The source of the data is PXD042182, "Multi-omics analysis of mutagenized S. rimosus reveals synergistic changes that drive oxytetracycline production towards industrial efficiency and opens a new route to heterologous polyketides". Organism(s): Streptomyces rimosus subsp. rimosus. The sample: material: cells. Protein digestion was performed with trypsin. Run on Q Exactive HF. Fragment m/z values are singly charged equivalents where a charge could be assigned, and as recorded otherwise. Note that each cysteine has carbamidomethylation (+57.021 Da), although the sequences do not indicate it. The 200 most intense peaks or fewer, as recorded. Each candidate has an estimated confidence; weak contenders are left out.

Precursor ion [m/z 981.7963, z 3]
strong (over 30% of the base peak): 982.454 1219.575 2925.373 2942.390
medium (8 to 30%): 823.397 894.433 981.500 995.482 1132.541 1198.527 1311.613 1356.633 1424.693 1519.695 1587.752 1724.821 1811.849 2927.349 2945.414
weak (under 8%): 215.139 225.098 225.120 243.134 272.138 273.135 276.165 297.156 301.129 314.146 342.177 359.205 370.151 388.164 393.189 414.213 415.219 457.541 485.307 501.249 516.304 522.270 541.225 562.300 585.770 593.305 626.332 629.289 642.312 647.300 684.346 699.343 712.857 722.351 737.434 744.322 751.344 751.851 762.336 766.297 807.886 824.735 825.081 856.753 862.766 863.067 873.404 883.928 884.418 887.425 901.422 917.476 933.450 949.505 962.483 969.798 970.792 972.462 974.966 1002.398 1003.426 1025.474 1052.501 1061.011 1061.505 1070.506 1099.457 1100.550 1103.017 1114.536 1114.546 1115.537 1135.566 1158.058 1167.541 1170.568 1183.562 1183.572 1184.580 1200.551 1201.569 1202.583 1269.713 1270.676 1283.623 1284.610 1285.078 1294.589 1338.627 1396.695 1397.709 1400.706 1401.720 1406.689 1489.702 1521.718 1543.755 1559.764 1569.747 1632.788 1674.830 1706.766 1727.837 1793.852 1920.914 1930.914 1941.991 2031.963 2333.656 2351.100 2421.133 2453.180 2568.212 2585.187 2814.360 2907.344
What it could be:
  ELDDRDEEPVIIYHSHTATEAYPSR 99%
Modifications: none
Formula: C127H191N35O46
Mass error: -0.4 ppm
Intensity explained: 51%
Bond coverage: 19 of 24
Source protein: CysO-cysteine peptidase (mec, A0ABY3Z6X5)
Location: 66-90
Protein's organism: Streptomyces rimosus
Neutral mass: 2942.367 Da
Residues whose order the peaks leave open: D3-R5, P23-R25
Peak assignments: 215.139 = a2, 225.098 = int HS, 243.134 = b2, 272.138 = int DR, 273.135 = int YH-CO, 297.156 = y5^2, 301.129 = int YH, 342.177 = y3-NH3, 359.205 = y3, 370.151 = int YHS-H2O, 388.164 = int YHS, 414.213 = int IYH, 501.249 = int IYHS, 522.270 = y4, 541.225 = b9-H2O^2, 593.305 = y5, 629.289 = b5, 647.300 = b11-H2O^2, 712.857 = b12^2, 722.351 = y6, 744.322 = b6, 751.344 = y13-H2O^2, 751.851 = y13-H2O^2 13C, 807.886 = y14-H2O^2, 823.397 = y7, 894.433 = y8, 962.483 = y17-H2O^2, 974.966 = b16^2, 995.482 = y9, 1002.398 = b8, 1025.474 = b17^2, 1061.011 = b18^2, 1061.505 = b18^2 13C, 1099.457 = b9, 1100.550 = y19^2, 1103.017 = b19-NH3^2, 1114.536 = y10-H2O, 1115.537 = y10-H2O 13C, 1132.541 = y10, 1158.058 = y20^2, 1167.541 = b20-NH3^2, 1198.527 = b10, 1201.569 = y11-H2O, 1202.583 = y11-H2O 13C, 1219.575 = y11, 1283.623 = a11, 1294.589 = b11-NH3, 1311.613 = b11, 1338.627 = y12-H2O, 1356.633 = y12, 1396.695 = a12, 1397.709 = a12 13C, 1406.689 = b12-H2O, 1424.693 = b12, 1519.695 = y13, 1559.764 = a13, 1569.747 = b13-H2O, 1587.752 = b13, 1632.788 = y14, 1724.821 = b14, 1793.852 = b15-H2O, 1811.849 = b15, 1930.914 = b16-H2O, 1941.991 = y17, 2031.963 = b17-H2O, 2351.100 = b20, 2453.180 = y21-H2O, 2568.212 = y22-H2O, 2585.187 = b22, 2814.360 = y24